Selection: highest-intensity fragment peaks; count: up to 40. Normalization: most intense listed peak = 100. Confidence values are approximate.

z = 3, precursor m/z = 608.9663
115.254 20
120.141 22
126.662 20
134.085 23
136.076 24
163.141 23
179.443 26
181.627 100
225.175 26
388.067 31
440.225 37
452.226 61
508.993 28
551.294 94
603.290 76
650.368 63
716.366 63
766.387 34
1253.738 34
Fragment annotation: y4 = 551.294, b5 = 603.290, y5 = 650.368, b6 = 716.366, y3 = 452.226, b4 = 440.225, immonium Y = 136.076
Putative IDs: {"GRPEYLQDTDVVYNR": "high, 90%"}
Theoretical neutral mass: 1823.8802 Da; Mass error: -1.7 ppm; Bonds covered: 6 of 14; Cleavage: one end was not made by the enzyme

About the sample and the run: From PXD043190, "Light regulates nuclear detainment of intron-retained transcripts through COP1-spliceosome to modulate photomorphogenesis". Biological source: Arabidopsis thaliana. Experimental condition: genotype: DCS1 overexpression (YFP tag); treatment: immunoprecipitation bait DCS1 (YFP tag). Digestion of the proteins employed trypsin. Fragmentation: HCD; instrument: Orbitrap Fusion.